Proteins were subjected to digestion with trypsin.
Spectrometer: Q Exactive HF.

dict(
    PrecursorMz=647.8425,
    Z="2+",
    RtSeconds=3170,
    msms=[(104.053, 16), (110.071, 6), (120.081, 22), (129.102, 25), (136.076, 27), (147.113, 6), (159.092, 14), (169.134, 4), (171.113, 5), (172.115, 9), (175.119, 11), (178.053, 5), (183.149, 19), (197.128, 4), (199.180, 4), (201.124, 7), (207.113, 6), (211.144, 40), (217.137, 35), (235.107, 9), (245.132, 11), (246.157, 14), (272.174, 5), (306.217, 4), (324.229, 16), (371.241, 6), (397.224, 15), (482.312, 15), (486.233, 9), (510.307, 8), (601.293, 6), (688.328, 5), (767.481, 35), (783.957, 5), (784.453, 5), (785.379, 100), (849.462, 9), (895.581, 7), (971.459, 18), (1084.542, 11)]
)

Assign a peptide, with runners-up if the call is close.
LPLWPSPEEAR [99%]

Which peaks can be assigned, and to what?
{"y1+": 175.119, "y2+": 246.157, "y5+": 601.293, "y6+": 688.328, "y7+": 785.379, "y8+": 971.459, "y8++": 486.233, "y9+": 1084.542, "b2+": 211.144, "b3+": 324.229, "b4+": 510.307, "b3-H2O+": 306.217, "a2+": 183.149, "a4+": 482.312, "int(PLW)": 397.224, "imm(W)": 159.092}

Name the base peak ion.
The m/z 785.379 peak is y7+, meaning the last 7 residues (PSPEEAR), charge 1+.

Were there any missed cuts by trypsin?
There are none.

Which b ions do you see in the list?
b2, b3 and b4.